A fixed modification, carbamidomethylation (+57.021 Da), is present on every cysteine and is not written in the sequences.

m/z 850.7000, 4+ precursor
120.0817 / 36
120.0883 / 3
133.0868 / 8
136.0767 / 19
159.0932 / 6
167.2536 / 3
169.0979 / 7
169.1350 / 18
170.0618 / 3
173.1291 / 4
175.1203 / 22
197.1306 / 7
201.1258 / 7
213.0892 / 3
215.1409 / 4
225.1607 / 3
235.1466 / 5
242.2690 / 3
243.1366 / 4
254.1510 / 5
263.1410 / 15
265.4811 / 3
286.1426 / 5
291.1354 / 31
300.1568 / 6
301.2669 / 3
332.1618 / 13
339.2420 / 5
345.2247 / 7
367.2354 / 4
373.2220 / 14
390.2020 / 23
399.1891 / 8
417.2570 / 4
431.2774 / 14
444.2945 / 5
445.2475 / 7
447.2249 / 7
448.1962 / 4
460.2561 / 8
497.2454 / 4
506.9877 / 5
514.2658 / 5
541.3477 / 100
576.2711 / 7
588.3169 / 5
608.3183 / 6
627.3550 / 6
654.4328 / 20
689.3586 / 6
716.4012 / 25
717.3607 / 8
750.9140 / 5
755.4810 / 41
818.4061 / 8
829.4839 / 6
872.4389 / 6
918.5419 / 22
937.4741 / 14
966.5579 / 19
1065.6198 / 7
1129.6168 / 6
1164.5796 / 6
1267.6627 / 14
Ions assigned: 175.12 is y_1 +R, 345.22 is y_3 +GI, 444.29 is y_4 +V, 541.35 is y_5 +P, 654.43 is y_6 +L, 755.48 is y_7 +T, 918.54 is y_8 +Y, 1065.62 is y_9 +F, 1267.66 is y_11 +SD, 169.10 is b_2 +PA, 332.16 is b_3 +Y, 445.25 is b_4 +L, 608.32 is b_5 +Y, 937.47 is b_8 +SLE, 1164.58 is b_10 +VQ, 169.14 is internal PV-CO, 173.13 is internal SL-CO, 197.13 is internal PV, 201.13 is internal SL, 215.14 is internal LT, 243.14 is internal LE, 254.15 is internal GPV, 367.24 is internal LGPV, 399.19 is internal PVSD, 120.08 is F immonium, 136.08 is Y immonium
Possible identities:
1. PAYLYSLEVQLTAQ(deam)TSLGPVSDFYTLPVGIR (0.70)
2. PAYLYSLEVQ(deam)LTAQTSLGPVSDFYTLPVGIR (0.15)
3. PAYLYSLEVQLTAQTSLGPVSDFYTLPVGIR picked at isotope +1 (0.10)
Organism: Homo sapiens

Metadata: This one is from Homo sapiens. The peptides come from proteins digested with trypsin. The fragments were produced by HCD.